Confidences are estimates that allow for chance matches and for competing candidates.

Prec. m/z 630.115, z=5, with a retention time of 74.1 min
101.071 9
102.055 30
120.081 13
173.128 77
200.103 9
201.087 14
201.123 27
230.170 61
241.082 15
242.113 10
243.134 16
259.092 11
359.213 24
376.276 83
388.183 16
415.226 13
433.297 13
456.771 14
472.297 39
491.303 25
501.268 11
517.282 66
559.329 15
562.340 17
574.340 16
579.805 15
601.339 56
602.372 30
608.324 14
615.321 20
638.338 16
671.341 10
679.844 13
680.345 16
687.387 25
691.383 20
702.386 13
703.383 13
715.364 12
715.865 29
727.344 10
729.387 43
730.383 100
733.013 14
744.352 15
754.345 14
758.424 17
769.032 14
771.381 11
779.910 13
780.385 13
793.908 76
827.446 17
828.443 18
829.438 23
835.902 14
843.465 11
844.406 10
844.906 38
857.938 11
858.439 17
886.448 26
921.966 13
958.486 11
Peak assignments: 730.383 = b4; 376.276 = y1; 793.908 = b11++; 230.170 = whole tag; 601.339 = b3; 729.387 = b10++; 472.297 = b2; 102.055 = E immonium; 886.448 = b14++; 359.213 = b1; 858.439 = b13++ iso1; 388.183 = int TSAQ; 608.324 = b8++; 921.966 = b15++; 702.386 = a4; 843.465 = b5; 857.938 = b13++; 101.071 = Q immonium
Proposed sequence: [TMT6plex]-ELEEISERLEEAGGATSAQIEM[Oxidation]NK[TMT6plex] plus a potassium ion in place of a proton (+37.956 Da), site not determined (0.90)
Neutral mass: 3145.539 Da

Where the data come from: The sample derives from Mus musculus. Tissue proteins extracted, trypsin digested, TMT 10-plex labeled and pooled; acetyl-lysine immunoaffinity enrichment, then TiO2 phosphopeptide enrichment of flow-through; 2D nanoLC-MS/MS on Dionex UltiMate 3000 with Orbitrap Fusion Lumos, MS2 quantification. Sample details: strain: C57BL/6J; material: quadriceps muscle; extract: TiO2 phosphopeptide enrichment (acetyl-lysine flow-through); sex: male; mixed groups: young, aged, aged + Corylin, pooled reference. The protein sample was treated with trypsin for digestion. The instrument in this experiment was Orbitrap Fusion Lumos.